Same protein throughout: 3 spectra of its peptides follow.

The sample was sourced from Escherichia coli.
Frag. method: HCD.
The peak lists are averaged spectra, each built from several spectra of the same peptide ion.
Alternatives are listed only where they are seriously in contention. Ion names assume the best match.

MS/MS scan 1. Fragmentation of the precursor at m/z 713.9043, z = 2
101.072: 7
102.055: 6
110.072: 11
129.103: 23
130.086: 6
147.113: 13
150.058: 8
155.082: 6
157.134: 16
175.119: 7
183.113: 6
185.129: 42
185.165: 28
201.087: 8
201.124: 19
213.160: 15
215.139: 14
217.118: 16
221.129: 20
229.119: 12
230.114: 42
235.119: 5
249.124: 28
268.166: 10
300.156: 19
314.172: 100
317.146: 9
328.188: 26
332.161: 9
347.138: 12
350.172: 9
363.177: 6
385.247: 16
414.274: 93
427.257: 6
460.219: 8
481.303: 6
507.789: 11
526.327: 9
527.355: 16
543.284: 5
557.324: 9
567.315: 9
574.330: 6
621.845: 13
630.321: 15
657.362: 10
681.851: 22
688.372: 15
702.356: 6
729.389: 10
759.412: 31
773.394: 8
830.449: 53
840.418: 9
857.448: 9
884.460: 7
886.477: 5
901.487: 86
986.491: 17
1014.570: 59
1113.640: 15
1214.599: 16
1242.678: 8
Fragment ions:
147.113 y1 +K
574.330 y5
688.372 y6 +N
759.412 y7 +A
830.449 y8 +A
901.487 y9 +A
1014.570 y10 +L
507.789 y10^2+
1113.640 y11 +V
557.324 y11^2+
1242.678 y12 +E
621.845 y12^2+
657.362 y13^2+ +A
185.129 b2 +LA
314.172 b3 +E
526.327 b5 +VL
129.103 y1-H2O
130.086 y1-NH3
884.460 y9-NH3
157.134 a2
185.165 int. VL-CO
201.087 int. AE
201.124 int. EV-CO
213.160 int. VL
229.119 int. EV
300.156 int. AEV
102.055 imm E
Putative peptide: LAEVLAAANARAEK
Posterior probability: 99%

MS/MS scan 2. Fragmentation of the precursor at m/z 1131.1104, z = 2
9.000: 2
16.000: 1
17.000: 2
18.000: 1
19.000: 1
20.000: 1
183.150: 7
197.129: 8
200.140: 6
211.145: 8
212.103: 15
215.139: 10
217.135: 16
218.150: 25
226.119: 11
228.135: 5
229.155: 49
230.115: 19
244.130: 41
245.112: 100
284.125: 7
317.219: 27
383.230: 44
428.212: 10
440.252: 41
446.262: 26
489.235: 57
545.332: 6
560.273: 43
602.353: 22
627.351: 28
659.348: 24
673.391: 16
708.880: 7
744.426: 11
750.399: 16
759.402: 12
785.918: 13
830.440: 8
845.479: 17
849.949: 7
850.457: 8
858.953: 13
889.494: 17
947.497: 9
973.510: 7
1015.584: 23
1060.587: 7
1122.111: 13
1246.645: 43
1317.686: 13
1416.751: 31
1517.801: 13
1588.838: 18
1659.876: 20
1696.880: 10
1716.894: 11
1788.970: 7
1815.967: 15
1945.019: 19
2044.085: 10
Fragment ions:
218.150 y2 +AK
317.219 y3 +V
446.262 y4 +E
545.332 y5 +V
602.353 y6 +G
673.391 y7 +A
744.426 y8 +A
845.479 y9 +T
1015.584 y11 +AV
947.497 b9
1060.587 b10 +I
1246.645 b12 +AD
1317.686 b13 +A
659.348 b13^2+
1416.751 b14 +V
708.880 b14^2+
1517.801 b15 +T
759.402 b15^2+
1588.838 b16 +A
1659.876 b17 +A
830.440 b17^2+
1716.894 b18 +G
858.953 b18^2+
1815.967 b19 +V
1945.019 b20 +E
2044.085 b21 +V
200.140 y2-H2O
750.399 b15-H2O^2+
785.918 b16-H2O^2+
849.949 b18-H2O^2+
1122.111 parent-H2O^2+
226.119 int. TAA-H2O
228.135 int. AGV
244.130 int. TAA
850.457 b18-H2O^2+ M+1
Putative peptide: LFGSIGTRDIADAVTAAGVEVAK
Posterior probability: 99%

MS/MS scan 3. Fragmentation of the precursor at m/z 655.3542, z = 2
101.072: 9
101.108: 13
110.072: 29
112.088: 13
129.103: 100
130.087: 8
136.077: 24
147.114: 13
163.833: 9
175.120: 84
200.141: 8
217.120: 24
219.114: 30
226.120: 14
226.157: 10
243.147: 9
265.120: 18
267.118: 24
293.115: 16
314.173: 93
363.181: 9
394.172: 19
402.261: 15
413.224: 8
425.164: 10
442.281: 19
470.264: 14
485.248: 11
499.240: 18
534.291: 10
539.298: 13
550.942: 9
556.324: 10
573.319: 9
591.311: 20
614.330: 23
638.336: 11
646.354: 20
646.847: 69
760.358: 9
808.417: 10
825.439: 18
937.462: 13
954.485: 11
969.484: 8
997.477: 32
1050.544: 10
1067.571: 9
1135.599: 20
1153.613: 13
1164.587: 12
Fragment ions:
175.120 y1 +R
402.261 y3 +AR
825.439 y6 +FFE
413.224 y6^2+
954.485 y7 +E
1067.571 y8 +I
534.291 y8^2+
591.311 y9^2+ +N
243.147 b2 +KN
1135.599 b9
808.417 y6-NH3
937.462 y7-NH3
1050.544 y8-NH3
1164.587 y9-NH3
226.120 b2-NH3
614.330 b5-H2O
101.108 a1
646.354 parent-H2O^2+
646.847 parent-NH3^2+
112.088 imm R-NH3
Putative peptide: KNIEFFEARR
Posterior probability: 99%

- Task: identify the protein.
  Large ribosomal subunit protein bL9 (rplI, P0A7R1).

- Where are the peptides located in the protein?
  KNIEFFEARR (42-51), LAEVLAAANARAEK (58-71), LFGSIGTRDIADAVTAAGVEVAK (90-112).

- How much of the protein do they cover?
  32% coverage, from 47 of 149 residues.